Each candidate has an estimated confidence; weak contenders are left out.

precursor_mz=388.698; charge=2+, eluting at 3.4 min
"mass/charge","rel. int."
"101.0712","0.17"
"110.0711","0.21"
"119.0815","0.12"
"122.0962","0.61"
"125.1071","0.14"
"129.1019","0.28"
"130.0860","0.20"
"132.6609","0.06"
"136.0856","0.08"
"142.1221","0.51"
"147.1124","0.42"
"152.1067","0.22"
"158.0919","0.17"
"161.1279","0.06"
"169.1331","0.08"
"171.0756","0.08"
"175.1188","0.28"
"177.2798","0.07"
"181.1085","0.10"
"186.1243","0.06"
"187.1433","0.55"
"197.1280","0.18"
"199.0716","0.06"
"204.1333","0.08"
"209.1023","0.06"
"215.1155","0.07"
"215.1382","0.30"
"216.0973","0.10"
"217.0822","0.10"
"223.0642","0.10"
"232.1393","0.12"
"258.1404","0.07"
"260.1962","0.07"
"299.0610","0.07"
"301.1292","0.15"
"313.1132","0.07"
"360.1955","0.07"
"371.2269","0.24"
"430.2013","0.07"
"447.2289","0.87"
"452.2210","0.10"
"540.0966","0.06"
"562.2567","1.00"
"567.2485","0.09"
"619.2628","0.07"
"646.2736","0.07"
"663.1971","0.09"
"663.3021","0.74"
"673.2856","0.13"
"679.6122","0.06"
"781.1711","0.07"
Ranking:
- LTDSQGR	confident, 99%
Formula: C30H53N11O13
Theoretical neutral mass: 775.3824 Da
Neutral mass: 775.381 Da
Residues whose order the peaks leave open: none
Marked peaks: 175.1188 = y1, 232.1393 = y2, 360.1955 = y3, 447.2289 = y4, 562.2567 = y5, 663.3021 = y6, 215.1382 = b2, 158.0919 = y1-NH3, 215.1155 = y2-NH3, 430.2013 = y4-NH3, 646.2736 = y6-NH3, 197.1280 = b2-H2O, 187.1433 = a2, 199.0716 = TD-H2O internal, 216.0973 = SQ internal, 217.0822 = TD internal, 101.0712 = Q immonium

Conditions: Digestion of the proteins employed trypsin. Instrument: Q Exactive (fragmentation by HCD).